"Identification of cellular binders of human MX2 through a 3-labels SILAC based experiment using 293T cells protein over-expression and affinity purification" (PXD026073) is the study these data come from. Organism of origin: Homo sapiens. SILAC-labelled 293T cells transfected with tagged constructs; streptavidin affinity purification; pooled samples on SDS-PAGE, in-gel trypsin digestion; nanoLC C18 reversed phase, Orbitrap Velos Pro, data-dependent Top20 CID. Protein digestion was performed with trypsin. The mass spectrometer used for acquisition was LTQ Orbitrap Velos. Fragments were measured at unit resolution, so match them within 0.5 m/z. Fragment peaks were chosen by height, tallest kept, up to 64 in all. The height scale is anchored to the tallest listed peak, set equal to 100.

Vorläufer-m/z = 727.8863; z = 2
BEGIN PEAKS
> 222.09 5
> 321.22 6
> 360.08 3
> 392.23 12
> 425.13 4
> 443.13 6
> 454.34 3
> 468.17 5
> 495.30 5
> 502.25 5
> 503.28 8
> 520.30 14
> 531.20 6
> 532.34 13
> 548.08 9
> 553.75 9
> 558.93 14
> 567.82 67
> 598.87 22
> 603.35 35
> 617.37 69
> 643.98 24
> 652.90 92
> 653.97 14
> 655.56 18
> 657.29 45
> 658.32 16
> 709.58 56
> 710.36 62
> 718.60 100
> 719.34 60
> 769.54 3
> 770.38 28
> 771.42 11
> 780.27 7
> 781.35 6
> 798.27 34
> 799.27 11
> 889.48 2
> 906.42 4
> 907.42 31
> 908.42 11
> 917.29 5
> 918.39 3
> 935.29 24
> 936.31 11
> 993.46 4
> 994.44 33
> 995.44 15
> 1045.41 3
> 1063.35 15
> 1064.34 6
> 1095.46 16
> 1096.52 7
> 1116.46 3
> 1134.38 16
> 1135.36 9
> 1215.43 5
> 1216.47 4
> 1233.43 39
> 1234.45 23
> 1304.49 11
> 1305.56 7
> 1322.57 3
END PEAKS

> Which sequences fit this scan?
{"GSNTTSHLHQAVAK(+4.03)": 0.99}

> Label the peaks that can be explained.
y2 at 222.09, y3 at 321.22, b4 at 360.08, y4 at 392.23, b5-H2O at 443.13, y8++ at 454.34, b9++ at 468.17, y5-H2O at 502.25, y5-NH3 at 503.28, y5 at 520.30, b6-NH3 at 531.20, b10++ at 532.34, b6 at 548.08, b11++ at 567.82, y11++ at 598.87, b12++ at 617.37, b13++ at 652.90, y6 at 657.29, y6 isotope at 658.32, parent-H2O++ at 718.60, y7 at 770.38, y7 isotope at 771.42, b8-H2O at 780.27, b8 at 798.27, b8 isotope at 799.27, y8-H2O at 889.48, y8 at 907.42, y8 isotope at 908.42, b9-H2O at 917.29, b9 at 935.29, b9 isotope at 936.31, y9 at 994.44, y9 isotope at 995.44, b10-H2O at 1045.41, b10 at 1063.35, b10 isotope at 1064.34, y10 at 1095.46, y10 isotope at 1096.52, b11-H2O at 1116.46, b11 at 1134.38, b11 isotope at 1135.36, b12-H2O at 1215.43, b12 at 1233.43, b12 isotope at 1234.45, b13 at 1304.49, b13 isotope at 1305.56

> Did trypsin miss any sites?
Count: 0.

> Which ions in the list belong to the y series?
y2, y3, y4, y5, y6, y7, y8, y9, y10 and y11.

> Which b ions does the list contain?
b4, b6, b8, b9, b10, b11, b12 and b13.

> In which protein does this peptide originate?
Cytochrome b-c1 complex subunit 2, mitochondrial (UQCRC2, P22695), residues 302 to 315.